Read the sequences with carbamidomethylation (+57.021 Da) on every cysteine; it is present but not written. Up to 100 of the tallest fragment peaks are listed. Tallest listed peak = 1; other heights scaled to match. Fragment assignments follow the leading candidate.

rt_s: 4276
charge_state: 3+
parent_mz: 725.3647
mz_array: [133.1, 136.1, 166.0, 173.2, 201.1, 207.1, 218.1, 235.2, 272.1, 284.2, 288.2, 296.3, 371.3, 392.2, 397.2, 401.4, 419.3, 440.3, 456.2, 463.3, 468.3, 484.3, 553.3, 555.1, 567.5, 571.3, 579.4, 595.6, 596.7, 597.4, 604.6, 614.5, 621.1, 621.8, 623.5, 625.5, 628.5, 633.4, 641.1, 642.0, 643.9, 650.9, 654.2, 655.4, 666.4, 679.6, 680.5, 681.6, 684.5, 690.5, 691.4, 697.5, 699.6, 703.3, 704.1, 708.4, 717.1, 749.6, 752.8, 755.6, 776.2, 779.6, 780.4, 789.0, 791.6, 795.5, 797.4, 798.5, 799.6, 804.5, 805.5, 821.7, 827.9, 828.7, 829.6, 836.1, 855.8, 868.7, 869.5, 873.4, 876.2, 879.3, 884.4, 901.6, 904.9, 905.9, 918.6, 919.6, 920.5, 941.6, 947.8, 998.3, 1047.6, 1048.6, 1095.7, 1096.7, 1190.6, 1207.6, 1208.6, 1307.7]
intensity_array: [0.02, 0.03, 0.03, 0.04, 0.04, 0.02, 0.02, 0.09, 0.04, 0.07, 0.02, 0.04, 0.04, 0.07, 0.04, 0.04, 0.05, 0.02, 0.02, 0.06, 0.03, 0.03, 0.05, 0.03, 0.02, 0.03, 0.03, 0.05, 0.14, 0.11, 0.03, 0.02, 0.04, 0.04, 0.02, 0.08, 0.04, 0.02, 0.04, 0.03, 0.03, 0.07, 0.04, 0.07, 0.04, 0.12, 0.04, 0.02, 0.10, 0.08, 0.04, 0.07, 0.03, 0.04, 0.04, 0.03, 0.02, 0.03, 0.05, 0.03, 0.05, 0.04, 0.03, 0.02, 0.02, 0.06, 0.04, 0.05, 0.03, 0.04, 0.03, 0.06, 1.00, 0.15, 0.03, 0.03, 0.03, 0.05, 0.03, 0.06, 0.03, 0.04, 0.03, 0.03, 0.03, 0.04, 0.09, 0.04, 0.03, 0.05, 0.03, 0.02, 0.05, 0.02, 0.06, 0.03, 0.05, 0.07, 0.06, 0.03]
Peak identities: y4 (392.2); y5 +A (463.3); y7 +GI (633.4); y8 +G (690.5); y9 +N (804.5); y10 +N (918.6); y11 +E (1047.6); y12 +C (1207.6); b4 (401.4); b7 +PAD (684.5); y10-NH3 (901.6); b3-H2O (296.3); a2 (173.2); y8 M+1 (691.4); y10 M+1 (919.6); y11 M+1 (1048.6); y12 M+1 (1208.6)
Ranked matches:
- ISLSPADIAVCENNGGIASSAK 99%
Mods: only the fixed ones; Monoisotopic mass: 2173.0685 Da; Matched intensity: 16%; Source protein: Uncharacterized protein (TGME49_291880, S8EXB5); Organism: Toxoplasma gondii; Residues whose order the peaks leave open: I1-S4, P5-D7, I8-V10, G16-I17, S19-K22

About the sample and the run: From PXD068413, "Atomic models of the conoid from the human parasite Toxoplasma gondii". The sample was prepared from Toxoplasma gondii. Digest: trypsin. Source instrument: Orbitrap Eclipse. Expect fragment mass errors of up to 0.5 m/z.